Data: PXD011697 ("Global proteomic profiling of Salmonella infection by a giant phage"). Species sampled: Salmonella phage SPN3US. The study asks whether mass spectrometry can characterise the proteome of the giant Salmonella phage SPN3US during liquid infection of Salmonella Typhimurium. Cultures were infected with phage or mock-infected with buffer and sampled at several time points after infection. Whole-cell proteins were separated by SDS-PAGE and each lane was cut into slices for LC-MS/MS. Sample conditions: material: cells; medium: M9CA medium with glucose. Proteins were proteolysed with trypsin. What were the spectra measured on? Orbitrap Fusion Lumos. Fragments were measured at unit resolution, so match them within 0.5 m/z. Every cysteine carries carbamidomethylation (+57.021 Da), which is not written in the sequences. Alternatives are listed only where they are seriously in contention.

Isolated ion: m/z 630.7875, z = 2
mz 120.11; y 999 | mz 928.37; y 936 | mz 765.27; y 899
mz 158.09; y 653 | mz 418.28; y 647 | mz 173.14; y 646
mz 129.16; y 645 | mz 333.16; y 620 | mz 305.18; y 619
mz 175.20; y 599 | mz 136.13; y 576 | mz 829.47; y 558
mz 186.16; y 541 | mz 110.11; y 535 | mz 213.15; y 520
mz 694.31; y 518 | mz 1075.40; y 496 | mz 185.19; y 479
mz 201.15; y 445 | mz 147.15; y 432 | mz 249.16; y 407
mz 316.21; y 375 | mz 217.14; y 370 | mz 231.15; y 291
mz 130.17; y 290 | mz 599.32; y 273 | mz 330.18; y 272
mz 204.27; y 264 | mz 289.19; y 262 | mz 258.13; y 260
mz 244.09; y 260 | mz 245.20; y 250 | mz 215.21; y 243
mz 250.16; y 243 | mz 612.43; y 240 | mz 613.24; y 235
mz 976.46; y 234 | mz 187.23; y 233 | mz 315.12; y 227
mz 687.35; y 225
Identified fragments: [(175.20, "y1"), (289.19, "y2"), (418.28, "y3"), (694.31, "y5"), (765.27, "y6"), (928.37, "y7"), (1075.40, "y8"), (186.16, "b2"), (333.16, "b3"), (315.12, "b3-H2O"), (316.21, "b3-NH3"), (158.09, "a2"), (305.18, "a3"), (120.11, "imm F"), (136.13, "imm Y")]
Match: NAFYAFEENR
Probability correct: 99%
Mods: none; Theoretical neutral mass: 1259.5571 Da; Error: +2.7 ppm; Share of listed intensity explained: 50%; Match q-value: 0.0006; Protein match: Uncharacterized protein (SPN3US_0028, G5DEC1); Location: 57-66; Taxon: Salmonella phage; Order taken from the database: N1-A2, F6-E7